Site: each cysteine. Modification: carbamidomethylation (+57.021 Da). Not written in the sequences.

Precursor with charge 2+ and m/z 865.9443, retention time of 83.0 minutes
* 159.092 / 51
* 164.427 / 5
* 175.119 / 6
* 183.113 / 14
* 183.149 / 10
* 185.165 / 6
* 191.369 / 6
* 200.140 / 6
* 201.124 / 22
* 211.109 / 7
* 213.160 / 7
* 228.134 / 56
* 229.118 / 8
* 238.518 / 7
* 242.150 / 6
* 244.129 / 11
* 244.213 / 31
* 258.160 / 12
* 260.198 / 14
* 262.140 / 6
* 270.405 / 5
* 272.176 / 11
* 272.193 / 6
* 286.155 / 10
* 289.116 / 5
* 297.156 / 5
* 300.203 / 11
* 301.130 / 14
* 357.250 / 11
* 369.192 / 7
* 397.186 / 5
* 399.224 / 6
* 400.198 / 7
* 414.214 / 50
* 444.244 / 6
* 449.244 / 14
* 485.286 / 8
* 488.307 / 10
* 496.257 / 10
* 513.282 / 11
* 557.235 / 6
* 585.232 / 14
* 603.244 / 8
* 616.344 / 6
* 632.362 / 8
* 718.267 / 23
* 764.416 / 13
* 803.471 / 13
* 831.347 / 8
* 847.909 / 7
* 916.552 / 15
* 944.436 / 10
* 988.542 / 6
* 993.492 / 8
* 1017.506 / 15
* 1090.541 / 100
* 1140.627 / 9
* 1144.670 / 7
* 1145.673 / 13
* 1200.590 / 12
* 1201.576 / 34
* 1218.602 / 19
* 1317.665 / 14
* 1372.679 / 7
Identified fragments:
y2 +LK	260.20
y4 +DI	488.31
y6 +FE	764.42
y8 +ND	993.49
y9 +P	1090.54
y10 +Q	1218.60
y11 +V	1317.67
b2 +LN	228.13
b3 +W	414.21
b4 +V	513.28
y10-H2O	1200.59
y10-NH3	1201.58
b2-NH3	211.11
b3-NH3	397.19
b4-NH3	496.26
a2	200.14
a4	485.29
DI-CO internal	201.12
DI internal	229.12
WV-CO internal	258.16
WV internal	286.16
NW internal	301.13
NWV internal	400.20
PNDFE internal	603.24
PNDFED internal	718.27
W immonium	159.09
Candidates, best first:
  LNWVQPNDFEDILK - 99%
Modified residues: none
Calculated monoisotopic mass: 1729.8675 Da
Precursor mass error: +3.8 ppm
Matched intensity: 61%
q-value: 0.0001
From protein: Uncharacterized protein (EHI_121740, C4M5C0)
Residues: 203-216
Organism: Entamoeba histolytica
Precursor neutral mass: 1729.874 Da
Stretches of unproven order: L1-N2, N7-D8, F9-E10, D11-I12, L13-K14

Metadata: The sample comes from Entamoeba histolytica HM-1:IMSS. Experimental condition: strain: HM-1:IMSS; material: trophozoites; genotype: HA-EhRacM overexpression; treatment: DSP crosslinking; medium: BIS medium; extract: anti-HA co-immunoprecipitation eluate. Digestion of the proteins employed trypsin. Mass spectrometer: Orbitrap Fusion Lumos.